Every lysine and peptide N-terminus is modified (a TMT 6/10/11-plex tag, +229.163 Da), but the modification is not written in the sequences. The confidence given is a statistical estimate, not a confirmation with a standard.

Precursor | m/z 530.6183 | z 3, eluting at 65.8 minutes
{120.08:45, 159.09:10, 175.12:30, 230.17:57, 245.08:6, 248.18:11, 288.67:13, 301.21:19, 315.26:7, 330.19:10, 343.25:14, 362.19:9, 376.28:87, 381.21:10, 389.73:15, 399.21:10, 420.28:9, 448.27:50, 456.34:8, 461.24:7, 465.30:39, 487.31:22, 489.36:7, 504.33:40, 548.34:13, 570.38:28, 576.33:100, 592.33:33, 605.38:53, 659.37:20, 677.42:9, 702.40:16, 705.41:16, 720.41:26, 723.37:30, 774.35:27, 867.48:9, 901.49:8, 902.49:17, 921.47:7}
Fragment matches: immonium F (120.08), tag ion (230.17), b1 (301.21), y1 (376.28), a2 (420.28), b2 (448.27), y2-NH3 (487.31), y2 (504.33), a3 (548.34), b3 (576.33), y3 (605.38), b4-CH4SO (659.37), y4-H2O (702.40), y4 (720.41), b4 (723.37), y5 (867.48), b6-CH4SO (921.47)
Assignment: AFQM[+15.9949]FDTQK - 0.99
Mods: oxidation on M4; Calculated mass: 1588.8325 Da; Precursor error: +0.4 ppm; Matched intensity: 64%; Bonds covered: 8 of 8; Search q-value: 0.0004; Protein: GEO07854p1 (TpnC25D, Q9VMT2); Position in protein: 13-21; Neutral mass: 1588.833 Da; Order not shown by the fragments: none

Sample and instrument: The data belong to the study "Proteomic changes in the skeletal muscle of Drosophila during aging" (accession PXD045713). The specimen is from Drosophila melanogaster. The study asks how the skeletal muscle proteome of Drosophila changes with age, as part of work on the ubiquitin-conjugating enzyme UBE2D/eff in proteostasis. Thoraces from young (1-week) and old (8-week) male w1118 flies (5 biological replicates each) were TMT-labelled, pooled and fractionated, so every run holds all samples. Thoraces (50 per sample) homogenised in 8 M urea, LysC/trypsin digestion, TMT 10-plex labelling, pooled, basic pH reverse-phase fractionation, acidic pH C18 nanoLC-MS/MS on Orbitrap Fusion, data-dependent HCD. Sample details: run type: fraction series; strain: w1118; material: thorax (skeletal muscle), male; mixed conditions: age 1 week and 8 weeks; fraction: 6. Peptides were produced with trypsin as the protease. Spectra were acquired by HCD fragmentation; the instrument was Orbitrap Fusion.